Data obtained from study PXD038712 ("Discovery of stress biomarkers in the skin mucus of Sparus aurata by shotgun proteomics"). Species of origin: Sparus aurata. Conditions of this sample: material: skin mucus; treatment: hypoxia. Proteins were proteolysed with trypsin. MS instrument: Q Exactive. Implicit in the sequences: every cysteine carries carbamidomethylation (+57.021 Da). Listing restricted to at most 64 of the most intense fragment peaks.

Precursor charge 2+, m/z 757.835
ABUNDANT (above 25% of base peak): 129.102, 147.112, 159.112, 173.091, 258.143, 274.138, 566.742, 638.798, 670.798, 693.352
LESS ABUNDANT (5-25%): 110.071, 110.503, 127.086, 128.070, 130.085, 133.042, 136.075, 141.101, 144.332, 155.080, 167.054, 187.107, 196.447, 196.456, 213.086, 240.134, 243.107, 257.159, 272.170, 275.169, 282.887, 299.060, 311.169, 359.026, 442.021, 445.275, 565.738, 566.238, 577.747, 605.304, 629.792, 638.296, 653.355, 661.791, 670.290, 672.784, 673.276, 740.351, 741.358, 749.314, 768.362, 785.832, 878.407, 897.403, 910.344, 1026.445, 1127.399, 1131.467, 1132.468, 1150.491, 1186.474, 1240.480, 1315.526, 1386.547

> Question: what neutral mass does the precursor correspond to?
Take the m/z, subtract 1.00728, multiply what remains by 2, and you get 1513.655 Da.

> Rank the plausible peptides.
KAECEEYCGLQK
Confidence: confident, 99%

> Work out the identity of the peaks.
129.102: y1-H2O+
130.085: y1-NH3+
133.042: Imm-C(cam)
136.075: Imm-Y
147.112: y1+
257.159: y2-H2O+
258.143: y2-NH3+
275.169: y2+
311.169: b3-H2O+
445.275: y4+
605.304: y5+
749.314: precursor-NH3++
768.362: y6+
897.403: y7+
910.344: b7+
1026.445: y8+
1127.399: b9+
1186.474: y9+
1240.480: b10+
1315.526: y10+
1386.547: y11+

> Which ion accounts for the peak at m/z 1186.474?
m/z 1186.474 is y9+: the last 9 residues (CEEYCGLQK), charge 1+.

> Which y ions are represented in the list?
y1, y2, y4, y5, y6, y7, y8, y9, y10 and y11.

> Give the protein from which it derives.
Protein AMBP (LOC115593154, A0A671WGZ9), residues 358 to 369.